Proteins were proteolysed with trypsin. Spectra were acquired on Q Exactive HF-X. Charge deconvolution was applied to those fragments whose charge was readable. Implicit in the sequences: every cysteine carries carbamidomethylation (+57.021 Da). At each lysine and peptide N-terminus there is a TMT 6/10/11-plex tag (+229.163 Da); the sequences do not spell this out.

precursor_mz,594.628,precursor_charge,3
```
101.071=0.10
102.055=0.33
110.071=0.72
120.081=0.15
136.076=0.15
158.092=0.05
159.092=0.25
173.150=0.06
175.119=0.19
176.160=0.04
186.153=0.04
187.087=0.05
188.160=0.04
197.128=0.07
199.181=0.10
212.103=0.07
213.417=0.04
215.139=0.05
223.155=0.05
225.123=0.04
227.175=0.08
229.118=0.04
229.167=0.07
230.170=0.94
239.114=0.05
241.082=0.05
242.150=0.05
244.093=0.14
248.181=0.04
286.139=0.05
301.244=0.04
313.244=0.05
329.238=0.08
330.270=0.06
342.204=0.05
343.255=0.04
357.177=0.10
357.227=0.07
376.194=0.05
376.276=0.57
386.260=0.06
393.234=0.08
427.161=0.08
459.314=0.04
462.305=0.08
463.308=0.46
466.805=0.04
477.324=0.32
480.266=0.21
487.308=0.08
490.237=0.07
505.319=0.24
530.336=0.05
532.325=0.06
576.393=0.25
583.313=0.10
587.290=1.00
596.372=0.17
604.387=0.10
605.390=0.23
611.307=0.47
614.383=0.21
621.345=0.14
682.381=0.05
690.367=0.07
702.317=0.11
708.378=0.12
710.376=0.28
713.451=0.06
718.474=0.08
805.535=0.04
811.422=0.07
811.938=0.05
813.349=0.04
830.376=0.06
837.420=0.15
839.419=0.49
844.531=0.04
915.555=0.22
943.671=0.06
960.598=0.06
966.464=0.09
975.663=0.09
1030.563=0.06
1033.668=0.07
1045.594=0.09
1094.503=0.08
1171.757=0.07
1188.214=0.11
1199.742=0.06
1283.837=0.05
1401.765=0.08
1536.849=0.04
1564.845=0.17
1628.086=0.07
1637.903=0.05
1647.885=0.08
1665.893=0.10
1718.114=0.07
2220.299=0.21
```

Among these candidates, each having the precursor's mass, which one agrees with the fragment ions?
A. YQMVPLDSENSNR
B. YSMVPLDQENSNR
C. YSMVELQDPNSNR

Choice C, YSMVELQDPNSNR. Matches among the b and y ions: 4 for A, 7 for B and 11 for C.

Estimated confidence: 0.99
Fragment assignments: Imm-Q at 101.071, Imm-E at 102.055, Imm-Y at 136.076, y1-NH3 at 158.092, y1 at 175.119, intact tag at 230.170, internal VEL at 342.204, internal LQD at 357.177, y3 at 376.194, b1 at 393.234, b2 at 480.266, y4 at 490.237, a3 at 583.313, y5 at 587.290, b3 at 611.307, a4 at 682.381, y6 at 702.317, b4 at 710.376, a5 at 811.422, y7-NH3 at 813.349, y7 at 830.376, b5 at 839.419